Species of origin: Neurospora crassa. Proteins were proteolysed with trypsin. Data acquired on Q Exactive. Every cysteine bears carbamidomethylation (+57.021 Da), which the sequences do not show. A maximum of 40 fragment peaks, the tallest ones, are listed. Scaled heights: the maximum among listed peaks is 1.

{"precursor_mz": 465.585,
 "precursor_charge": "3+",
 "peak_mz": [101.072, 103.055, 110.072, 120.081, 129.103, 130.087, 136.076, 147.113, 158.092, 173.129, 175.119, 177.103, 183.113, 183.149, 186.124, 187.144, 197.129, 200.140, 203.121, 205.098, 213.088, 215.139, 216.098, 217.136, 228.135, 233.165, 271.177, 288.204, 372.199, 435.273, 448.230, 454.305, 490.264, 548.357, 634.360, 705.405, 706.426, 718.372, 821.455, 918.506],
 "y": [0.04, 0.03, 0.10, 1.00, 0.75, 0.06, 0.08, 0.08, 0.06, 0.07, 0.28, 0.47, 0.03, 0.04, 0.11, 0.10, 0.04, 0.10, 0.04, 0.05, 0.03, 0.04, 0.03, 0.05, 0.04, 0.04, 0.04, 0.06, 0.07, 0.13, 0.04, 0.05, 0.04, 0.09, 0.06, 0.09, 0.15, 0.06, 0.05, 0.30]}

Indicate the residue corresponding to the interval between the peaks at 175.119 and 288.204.
The spacing comes out at 113.085. That corresponds to leucine or isoleucine (L/I), residue mass 113.084.

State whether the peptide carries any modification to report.
No, none to report.

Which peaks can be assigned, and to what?
mz,ion
120.081,imm F
158.092,y1-NH3
175.119,y1
177.103,a2
186.124,int. GK
205.098,b2
213.088,int. PD
271.177,y2-NH3
288.204,y2
435.273,y3
548.357,y4
706.426,y6
821.455,y7
918.506,y8

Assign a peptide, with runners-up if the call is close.
- GFSGKPDSALFIR, secure, 99%

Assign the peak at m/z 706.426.
m/z 706.426 is due to y6, that is, the last 6 residues (SALFIR), charge 1+.

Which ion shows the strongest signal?
m/z: 120.081 | Ion: imm F | Description: the immonium ion of phenylalanine

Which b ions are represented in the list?
b2.